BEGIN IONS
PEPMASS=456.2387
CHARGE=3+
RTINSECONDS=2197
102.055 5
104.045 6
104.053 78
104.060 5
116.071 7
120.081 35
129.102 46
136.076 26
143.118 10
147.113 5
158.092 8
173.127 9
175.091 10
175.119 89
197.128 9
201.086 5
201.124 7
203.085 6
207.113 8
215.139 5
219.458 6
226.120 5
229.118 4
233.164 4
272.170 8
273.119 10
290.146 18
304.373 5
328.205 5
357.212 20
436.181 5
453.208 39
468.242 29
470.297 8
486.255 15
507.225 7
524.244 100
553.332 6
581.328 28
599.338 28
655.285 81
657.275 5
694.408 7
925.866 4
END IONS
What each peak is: y4 524.244, y1 175.119, y5 655.285, immonium M 104.053, y3 453.208, b4-H2O 468.242, b5 599.338, b5-H2O 581.328, immonium Y 136.076, IKD internal 357.212, y2 290.146, b4 486.255, y2-NH3 273.119, MA-CO internal 175.091, y1-NH3 158.092, IKDI internal 470.297, DI-CO internal 201.124, b6-H2O 694.408, MA internal 203.085, a2 215.139, y3-NH3 436.181, a1 102.055, DI internal 229.118
Assignment: EIKDILMAYDR
Confidence in the match: very high, 99%
PTMs: none; Chemical formula: C60H99N15O19S; Precursor mass error: -1.4 ppm; Matched intensity: 76%; Backbone bonds with an ion: 7 of 10; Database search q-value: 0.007; Residues the ladder does not order: E1-D4

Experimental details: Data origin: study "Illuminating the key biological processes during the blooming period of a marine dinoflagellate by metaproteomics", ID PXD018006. This sample is of Prorocentrum donghaiense origin. Conditions of this sample: material: cells (field phytoplankton); setting: coastal sea, dinoflagellate bloom area; extract: tryptic peptides, high-pH reversed-phase fraction. Proteins were cut into peptides with trypsin. Spectra from Q Exactive HF, fragmentation method HCD.